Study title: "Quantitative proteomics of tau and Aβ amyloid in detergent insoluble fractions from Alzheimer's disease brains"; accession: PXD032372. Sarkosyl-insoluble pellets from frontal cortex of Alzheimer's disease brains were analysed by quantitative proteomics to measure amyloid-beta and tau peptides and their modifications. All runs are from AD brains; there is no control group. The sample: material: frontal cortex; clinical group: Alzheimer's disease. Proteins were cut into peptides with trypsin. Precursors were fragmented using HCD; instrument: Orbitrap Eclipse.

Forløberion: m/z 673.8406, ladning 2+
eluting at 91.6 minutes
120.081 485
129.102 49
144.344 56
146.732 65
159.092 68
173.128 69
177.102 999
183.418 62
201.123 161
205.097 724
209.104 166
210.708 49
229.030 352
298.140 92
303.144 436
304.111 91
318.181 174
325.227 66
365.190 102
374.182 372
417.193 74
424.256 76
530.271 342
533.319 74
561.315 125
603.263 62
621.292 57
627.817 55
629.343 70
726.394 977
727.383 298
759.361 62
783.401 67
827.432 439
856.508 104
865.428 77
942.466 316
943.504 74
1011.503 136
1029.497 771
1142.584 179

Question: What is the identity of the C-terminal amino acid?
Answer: It is phenylalanine (F).

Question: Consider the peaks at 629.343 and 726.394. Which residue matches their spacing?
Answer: The match is proline (P): gap 97.051, residue mass 97.053.

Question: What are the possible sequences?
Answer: GFLSDTPVGVAHF
Estimated probability: 99%
Could also be: none

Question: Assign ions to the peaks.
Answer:
* 177.102 = a2
* 726.394 = y7
* 1029.497 = y10
* 205.097 = b2
* 120.081 = imm(F)
* 827.432 = y8
* 303.144 = y2
* 374.182 = y3
* 530.271 = y5
* 942.466 = y9
* 1142.584 = y11
* 318.181 = b3
* 209.104 = int AH
* 201.123 = int LS
* 561.315 = int PVGVAH
* 365.190 = int GVAH
* 304.111 = int SDT
* 424.256 = int PVGVA
* 629.343 = y6
* 173.128 = int LS-CO
* 621.292 = b6

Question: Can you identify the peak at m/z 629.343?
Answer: m/z 629.343, ion y6, the last 6 residues (VGVAHF), charge 1+.

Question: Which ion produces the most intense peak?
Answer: The annotation at m/z 177.102 is a2, which stands for the first 2 residues (GF), charge 1+, minus CO.

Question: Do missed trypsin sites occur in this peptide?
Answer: None.